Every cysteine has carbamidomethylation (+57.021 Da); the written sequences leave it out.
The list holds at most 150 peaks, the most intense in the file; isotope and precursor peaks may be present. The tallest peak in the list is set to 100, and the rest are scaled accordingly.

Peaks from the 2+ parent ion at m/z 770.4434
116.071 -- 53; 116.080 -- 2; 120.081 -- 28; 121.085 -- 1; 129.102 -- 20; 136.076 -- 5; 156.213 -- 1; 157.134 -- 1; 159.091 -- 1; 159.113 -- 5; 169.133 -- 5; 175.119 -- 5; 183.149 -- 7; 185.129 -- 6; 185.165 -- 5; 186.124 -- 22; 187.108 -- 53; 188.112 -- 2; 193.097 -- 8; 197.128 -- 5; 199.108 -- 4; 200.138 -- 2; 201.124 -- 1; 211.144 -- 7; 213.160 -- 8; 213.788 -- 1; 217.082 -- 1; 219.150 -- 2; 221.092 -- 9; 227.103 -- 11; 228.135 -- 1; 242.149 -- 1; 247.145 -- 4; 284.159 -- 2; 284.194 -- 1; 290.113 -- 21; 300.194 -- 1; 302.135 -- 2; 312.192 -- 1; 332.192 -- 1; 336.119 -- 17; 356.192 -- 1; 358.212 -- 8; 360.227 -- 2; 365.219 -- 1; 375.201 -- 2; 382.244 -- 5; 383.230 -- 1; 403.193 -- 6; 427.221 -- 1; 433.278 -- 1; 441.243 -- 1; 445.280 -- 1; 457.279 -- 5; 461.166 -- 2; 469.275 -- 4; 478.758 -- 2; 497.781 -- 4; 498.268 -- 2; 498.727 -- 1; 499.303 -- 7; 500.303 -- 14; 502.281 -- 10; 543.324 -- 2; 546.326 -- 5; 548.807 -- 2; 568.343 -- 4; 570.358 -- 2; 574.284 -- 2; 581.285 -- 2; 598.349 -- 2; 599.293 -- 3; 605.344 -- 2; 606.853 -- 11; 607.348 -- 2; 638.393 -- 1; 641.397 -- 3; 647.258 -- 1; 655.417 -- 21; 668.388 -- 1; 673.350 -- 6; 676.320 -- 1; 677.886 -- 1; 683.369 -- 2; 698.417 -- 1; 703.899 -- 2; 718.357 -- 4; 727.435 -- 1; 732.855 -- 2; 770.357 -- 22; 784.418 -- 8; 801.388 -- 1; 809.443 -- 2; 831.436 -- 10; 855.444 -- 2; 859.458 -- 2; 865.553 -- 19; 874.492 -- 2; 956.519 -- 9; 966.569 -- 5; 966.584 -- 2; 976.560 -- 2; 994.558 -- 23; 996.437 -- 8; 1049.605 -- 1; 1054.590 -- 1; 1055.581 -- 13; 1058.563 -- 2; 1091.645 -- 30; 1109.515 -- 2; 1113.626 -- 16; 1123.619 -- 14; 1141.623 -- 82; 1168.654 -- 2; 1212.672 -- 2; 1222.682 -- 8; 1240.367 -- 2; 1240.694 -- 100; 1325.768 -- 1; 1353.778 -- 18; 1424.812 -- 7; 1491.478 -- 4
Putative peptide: GKPVSVDTPLFVIAP
Confidence in the match: confident
Lower-ranked matches: none
Modifications: none | Molecular formula: C73H118N16O20 | Calculated monoisotopic mass: 1538.8708 Da | Precursor error: +0.9 ppm | Intensity explained: 59% | Bond coverage: 12 of 14 | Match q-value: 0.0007 | Residues the ladder does not order: G1-K2, P3-V4
Peak identities: 116.071 is y1+ | 120.081 is immonium F | 121.085 is immonium F M+1 | 157.134 is IA-CO internal | 169.133 is PV-CO internal | 183.149 is PL-CO internal | 185.129 is IA internal | 185.165 is VI-CO internal | 186.124 is b2+ | 187.108 is y2+ | 188.112 is y2+ M+1 | 197.128 is PV internal | 199.108 is TP internal | 211.144 is PL internal | 213.160 is VI internal | 217.082 is DT internal | 219.150 is FV-CO internal | 247.145 is FV internal | 284.159 is PVS internal | 284.194 is VIA internal | 300.194 is y3+ | 302.135 is SVD internal | 312.192 is TPL internal | 358.212 is PLF internal | 360.227 is LFV internal | 365.219 is b4-NH3+ | 382.244 is b4+ | 383.230 is PVSV internal | 427.221 is DTPL internal | 441.243 is b9++ | 457.279 is PLFV internal | 469.275 is b5+ | 497.781 is b10++ | 546.326 is y5+ | 568.343 is b6+ | 641.397 is PLFVIA internal | 668.388 is b13-H2O++ | 683.369 is b7+ | 703.899 is b14-H2O++ | 784.418 is b8+ | 994.558 is b10+ | 1113.626 is a11+ | 1123.619 is b11-H2O+ | 1141.623 is b11+ | 1222.682 is b12-H2O+ | 1240.694 is b12+ | 1353.778 is b13+ | 1424.812 is b14+

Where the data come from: Sample species: Arabidopsis thaliana. Conditions of this sample: strain: Col-0; material: root; treatment: biotin 150 µM, 1 h; extract: streptavidin pull-down of biotinylated proteins. Protease for the digest: trypsin. The peptides were measured on Q Exactive HF. These are deconvoluted peaks, so an ion of higher charge, the precursor included, can appear at its 1+ m/z.